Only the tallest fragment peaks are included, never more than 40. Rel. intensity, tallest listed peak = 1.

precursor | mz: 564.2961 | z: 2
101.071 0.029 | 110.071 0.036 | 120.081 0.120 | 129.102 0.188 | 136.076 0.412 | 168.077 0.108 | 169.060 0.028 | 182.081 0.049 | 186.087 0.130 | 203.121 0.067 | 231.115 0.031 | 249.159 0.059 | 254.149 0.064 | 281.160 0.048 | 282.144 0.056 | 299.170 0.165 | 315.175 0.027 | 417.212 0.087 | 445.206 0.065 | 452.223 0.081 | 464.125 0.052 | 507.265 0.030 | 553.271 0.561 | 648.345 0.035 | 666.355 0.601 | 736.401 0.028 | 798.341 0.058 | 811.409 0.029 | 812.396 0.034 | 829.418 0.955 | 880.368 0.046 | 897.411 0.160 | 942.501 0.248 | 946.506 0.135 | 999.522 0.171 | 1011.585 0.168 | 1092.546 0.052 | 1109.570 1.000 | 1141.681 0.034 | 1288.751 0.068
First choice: QGIYLTNRY - firm, 99%
Calculated monoisotopic mass: 1126.5771 Da; Intensity explained: 62%; Bonds covered: 7 of 8; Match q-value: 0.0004; From protein: G-protein coupled receptor 35 (GPR35, Q9HC97); Residues: 93-101; Measured neutral mass: 1126.578 Da
Fragment matches:
y1 182.081
y3 452.223
y4 553.271
y5 666.355
y6 829.418
y7 942.501
y8 999.522
b2 186.087
b3 299.170
b8 946.506
y5-H2O 648.345
y6-H2O 811.409
y6-NH3 812.396
b2-H2O 168.077
b2-NH3 169.060
b3-H2O 281.160
b3-NH3 282.144
b4-NH3 445.206
a1 101.071
imm(Y) 136.076

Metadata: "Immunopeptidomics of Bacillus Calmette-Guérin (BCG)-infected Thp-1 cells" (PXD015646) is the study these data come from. The sample: organism: Homo sapiens infected with Mycobacterium bovis BCG; strain: THP-1; material: macrophage-like cells (PMA-differentiated); treatment: infection with BCG-GFP; extract: HLA class I-bound peptides (W6/32 immunoprecipitation); fraction: pooled odd HPLC fractions. Protease treatment was omitted before the peptides were measured. Data were collected on Orbitrap Fusion Lumos.